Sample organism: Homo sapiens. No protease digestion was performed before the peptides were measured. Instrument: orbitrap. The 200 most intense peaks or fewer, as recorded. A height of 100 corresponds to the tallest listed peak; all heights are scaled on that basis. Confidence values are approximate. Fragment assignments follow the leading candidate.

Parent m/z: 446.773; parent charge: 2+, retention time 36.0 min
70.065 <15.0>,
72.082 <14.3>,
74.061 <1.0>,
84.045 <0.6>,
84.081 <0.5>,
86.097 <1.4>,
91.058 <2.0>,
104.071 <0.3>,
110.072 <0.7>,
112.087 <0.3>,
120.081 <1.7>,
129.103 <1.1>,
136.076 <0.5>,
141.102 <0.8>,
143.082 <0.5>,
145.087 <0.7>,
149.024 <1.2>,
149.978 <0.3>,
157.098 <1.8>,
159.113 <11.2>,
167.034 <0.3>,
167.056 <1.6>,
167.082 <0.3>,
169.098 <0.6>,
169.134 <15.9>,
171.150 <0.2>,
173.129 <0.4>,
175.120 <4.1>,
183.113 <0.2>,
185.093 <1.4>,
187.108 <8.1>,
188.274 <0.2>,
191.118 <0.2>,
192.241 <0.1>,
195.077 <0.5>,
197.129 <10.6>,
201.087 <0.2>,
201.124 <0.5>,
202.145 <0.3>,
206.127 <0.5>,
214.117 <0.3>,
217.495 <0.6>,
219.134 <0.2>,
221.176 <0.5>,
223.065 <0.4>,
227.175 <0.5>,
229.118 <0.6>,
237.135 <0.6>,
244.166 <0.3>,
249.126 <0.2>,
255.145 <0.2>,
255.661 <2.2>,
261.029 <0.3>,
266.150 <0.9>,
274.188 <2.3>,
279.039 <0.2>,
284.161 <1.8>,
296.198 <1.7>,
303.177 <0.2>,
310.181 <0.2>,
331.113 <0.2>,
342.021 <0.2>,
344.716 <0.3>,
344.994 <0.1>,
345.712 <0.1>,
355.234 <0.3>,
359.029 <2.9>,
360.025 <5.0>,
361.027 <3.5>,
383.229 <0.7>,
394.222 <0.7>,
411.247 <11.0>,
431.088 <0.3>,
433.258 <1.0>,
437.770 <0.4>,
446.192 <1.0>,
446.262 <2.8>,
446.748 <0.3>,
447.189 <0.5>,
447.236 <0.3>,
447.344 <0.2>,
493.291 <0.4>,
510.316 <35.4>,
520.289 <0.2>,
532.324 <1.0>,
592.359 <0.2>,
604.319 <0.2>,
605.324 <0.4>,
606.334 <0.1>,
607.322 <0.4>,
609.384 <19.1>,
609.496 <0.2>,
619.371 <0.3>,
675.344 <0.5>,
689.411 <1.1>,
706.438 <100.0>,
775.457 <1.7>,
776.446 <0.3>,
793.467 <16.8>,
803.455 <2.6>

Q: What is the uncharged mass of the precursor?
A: 891.531 Da; that is (m/z − 1.00728) times 2.

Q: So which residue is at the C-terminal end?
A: Arginine, i.e. R.

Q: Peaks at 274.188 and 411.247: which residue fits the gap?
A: The peaks are 137.059 apart, matching histidine (H) with residue mass 137.059.

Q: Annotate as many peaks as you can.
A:
y1	175.120
y2	274.188
y3	411.247
y4	510.316
y4++	255.661
y5	609.384
y6	706.438
y7	793.467
b2	187.108
b3	284.161
b4	383.229
b6++	310.181
y3-NH3	394.222
y4-NH3	493.291
y5-NH3	592.359
y6-NH3	689.411
y7-H2O	775.457
y7-NH3	776.446
b2-H2O	169.098
b3-H2O	266.150
a2	159.113
a4	355.234
prec-H2O++	437.770
int. SP-CO	157.098
int. SP-H2O	167.082
int. PV-CO	169.134
int. SP	185.093
int. PV	197.129
int. VH	237.135
int. PVV	296.198
int. PVVH	433.258
int. PVVHV	532.324
immonium P	70.065
immonium V	72.082
immonium H	110.072
immonium R-NH3	112.087

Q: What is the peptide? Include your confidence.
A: VSPVVHVR (confident)

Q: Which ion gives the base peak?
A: At m/z 706.438: y6, corresponding to the last 6 residues (PVVHVR), charge 1+.

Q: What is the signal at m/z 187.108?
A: Ion: b2. m/z: 187.108. Corresponds to the first 2 residues (VS), charge 1+.

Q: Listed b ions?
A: b2, b3, b4 and b6.

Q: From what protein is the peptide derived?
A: Heterogeneous nuclear ribonucleoprotein L-like (HNRNPLL, Q8WVV9), residues 74 to 81.